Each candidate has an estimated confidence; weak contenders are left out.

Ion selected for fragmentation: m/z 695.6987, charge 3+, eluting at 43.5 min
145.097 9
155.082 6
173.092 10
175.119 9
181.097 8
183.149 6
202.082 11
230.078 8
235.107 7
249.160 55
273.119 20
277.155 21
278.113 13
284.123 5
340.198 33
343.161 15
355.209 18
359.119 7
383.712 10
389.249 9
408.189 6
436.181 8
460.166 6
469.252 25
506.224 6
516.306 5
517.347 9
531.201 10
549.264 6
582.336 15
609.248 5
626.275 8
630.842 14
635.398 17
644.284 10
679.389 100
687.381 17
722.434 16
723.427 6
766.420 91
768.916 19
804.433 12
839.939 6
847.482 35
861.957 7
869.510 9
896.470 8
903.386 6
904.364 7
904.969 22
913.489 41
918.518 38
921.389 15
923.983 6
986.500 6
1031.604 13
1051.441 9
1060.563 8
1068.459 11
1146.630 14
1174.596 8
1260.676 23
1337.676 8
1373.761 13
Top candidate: LYSNAYLNDLAGC(cam)IKTLR
How sure: high, 99%
Formula: C92H149N25O28S; Calculated mass: 2084.0725 Da; Measured neutral mass: 2084.074 Da; Stretches of unproven order: S3-N4, G12-I14, T16-L17
Identified fragments: 175.119 = y1, 249.160 = a2, 273.119 = int(SNA), 277.155 = b2, 343.161 = int(LND), 389.249 = y3, 436.181 = int(YSNA), 506.224 = int(YLND), 516.306 = y9²⁺, 517.347 = y4, 549.264 = b5, 630.842 = y11²⁺, 687.381 = y12²⁺, 768.916 = y13²⁺, 804.433 = y14²⁺, 847.482 = y7, 904.969 = y16²⁺, 918.518 = y8, 986.500 = y17²⁺, 1031.604 = y9, 1146.630 = y10, 1260.676 = y11, 1373.761 = y12

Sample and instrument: Taxonomy: Homo sapiens. Experimental condition: run type: fraction series; strain: MHCC97H; material: cells; health: hepatocellular carcinoma; method: Q Exactive, data-dependent LC-MS/MS; fraction: fraction 17. The data were collected using HCD fragmentation.